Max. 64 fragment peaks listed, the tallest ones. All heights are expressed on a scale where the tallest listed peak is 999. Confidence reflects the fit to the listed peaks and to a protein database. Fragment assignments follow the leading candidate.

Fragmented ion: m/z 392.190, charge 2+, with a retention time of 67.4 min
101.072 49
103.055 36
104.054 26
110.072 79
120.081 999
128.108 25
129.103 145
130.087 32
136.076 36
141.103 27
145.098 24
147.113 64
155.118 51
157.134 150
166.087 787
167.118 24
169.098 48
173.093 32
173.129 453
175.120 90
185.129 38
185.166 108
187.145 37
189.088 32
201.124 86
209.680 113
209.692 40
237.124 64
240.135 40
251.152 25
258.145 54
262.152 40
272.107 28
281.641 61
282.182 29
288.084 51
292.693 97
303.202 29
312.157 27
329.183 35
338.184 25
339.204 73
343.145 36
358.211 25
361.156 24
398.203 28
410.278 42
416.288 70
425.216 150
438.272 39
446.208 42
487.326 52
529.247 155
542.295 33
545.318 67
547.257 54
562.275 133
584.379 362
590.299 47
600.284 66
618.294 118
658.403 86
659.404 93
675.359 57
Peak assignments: immonium M at 104.054; immonium F at 120.081; y1 at 166.087; y2 at 237.124; b2-H2O at 240.135; b2 at 258.145; internal GMTA at 361.156; b4 at 446.208; b5-H2O at 529.247; b5 at 547.257; a6 at 590.299; b6-H2O at 600.284; b6 at 618.294
Leading candidate: KEGMTAF (strong)
Mods: none; Monoisotopic mass: 782.3633 Da; Matched intensity: 41%; Backbone bonds with an ion: 4 of 6; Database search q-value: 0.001; Protein: Probable enoyl-CoA hydratase, mitochondrial (Echs1, Q7JR58); Protein positions: 278-284; Protein's organism: Drosophila melanogaster; Cleavage: one end was not made by the enzyme

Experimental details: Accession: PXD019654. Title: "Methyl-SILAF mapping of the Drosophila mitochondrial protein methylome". The sample was obtained from Drosophila melanogaster. Peptides were produced with trypsin as the protease. The data were collected using HCD fragmentation.